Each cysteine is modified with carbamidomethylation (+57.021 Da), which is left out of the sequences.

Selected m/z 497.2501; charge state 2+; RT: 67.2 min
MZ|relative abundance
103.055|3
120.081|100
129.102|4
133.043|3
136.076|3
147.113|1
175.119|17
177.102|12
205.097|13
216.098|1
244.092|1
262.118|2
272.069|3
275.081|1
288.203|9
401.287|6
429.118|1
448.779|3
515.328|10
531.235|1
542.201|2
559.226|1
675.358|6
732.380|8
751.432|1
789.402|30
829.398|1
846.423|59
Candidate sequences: {"FGGGCNILR": "99%"}
Modifications: only the fixed ones; Formula: C42H68N14O12S; Calculated monoisotopic mass: 992.4862 Da; Intensity explained: 91%; Bond coverage: 8 of 8; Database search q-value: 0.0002; Protein match: Formate dehydrogenase subunit A (NAMH_1307, B9L5R2); Precursor neutral mass: 992.486 Da; Stretches of unproven order: none
Peak labels:
ion	m/z
imm. F	120.081
imm. C(cam)	133.043
y1	175.119
a2	177.102
b2	205.097
b3	262.118
internal CN	275.081
y2	288.203
y3	401.287
y4	515.328
y5	675.358
y6	732.380
y7	789.402
y8-NH3	829.398
y8	846.423

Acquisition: Species sampled: Nautilia sp. PV-1. The study examines how hydrostatic pressure affects protein expression in a piezophilic, thermophilic, chemolithoautotrophic deep-sea vent bacterium. Cells were grown in a high-pressure continuous culture at high pressure (20 MPa) and low pressure, and in low-pressure batch culture, and compared by label-free spectral-counting proteomics with two biological and two technical replicates. The sample: strain: PV-1; material: cells; genome: NZ_CP026530. The sample was digested using trypsin. Data were collected on Q Exactive HF.